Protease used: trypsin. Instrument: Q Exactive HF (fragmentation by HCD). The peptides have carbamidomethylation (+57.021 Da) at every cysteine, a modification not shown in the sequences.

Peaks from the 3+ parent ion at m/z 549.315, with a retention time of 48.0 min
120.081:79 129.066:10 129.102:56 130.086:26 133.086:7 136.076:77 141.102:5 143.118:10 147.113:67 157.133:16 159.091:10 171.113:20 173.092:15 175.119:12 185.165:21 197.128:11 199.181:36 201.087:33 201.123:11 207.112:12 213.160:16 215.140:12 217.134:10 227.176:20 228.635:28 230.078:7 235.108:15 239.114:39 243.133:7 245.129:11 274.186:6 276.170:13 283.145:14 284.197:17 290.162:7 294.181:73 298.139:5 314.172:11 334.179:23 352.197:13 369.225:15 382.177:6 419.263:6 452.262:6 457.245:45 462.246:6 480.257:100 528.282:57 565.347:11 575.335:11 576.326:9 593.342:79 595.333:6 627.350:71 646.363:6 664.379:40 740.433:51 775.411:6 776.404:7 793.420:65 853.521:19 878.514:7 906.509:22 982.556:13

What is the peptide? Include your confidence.
HTLQLAELLVAYFK
Probability: 99%

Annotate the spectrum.
147.113 -> y1; 294.181 -> y2; 457.245 -> y3; 528.282 -> y4; 627.350 -> y5; 740.433 -> y6; 853.521 -> y7; 982.556 -> y8; 239.114 -> b2; 352.197 -> b3; 480.257 -> b4; 593.342 -> b5; 664.379 -> b6; 793.420 -> b7; 906.509 -> b8; 129.102 -> y1-H2O; 130.086 -> y1-NH3; 276.170 -> y2-H2O; 462.246 -> b4-H2O; 575.335 -> b5-H2O; 646.363 -> b6-H2O; 775.411 -> b7-H2O; 452.262 -> a4; 565.347 -> a5; 878.514 -> a8; 143.118 -> VA-CO internal; 171.113 -> VA internal; 173.092 -> AE-CO internal; 185.165 -> LV-CO internal; 197.128 -> TL-H2O internal; 199.181 -> LL-CO internal; 201.087 -> AE internal; 207.112 -> AY-CO internal; 213.160 -> LV internal; 215.140 -> TL internal; 227.176 -> LL internal; 235.108 -> AY internal; 243.133 -> EL internal; 284.197 -> LVA internal; 314.172 -> LAE internal; 334.179 -> VAY internal; 382.177 -> AYF internal; 120.081 -> imm F; 136.076 -> imm Y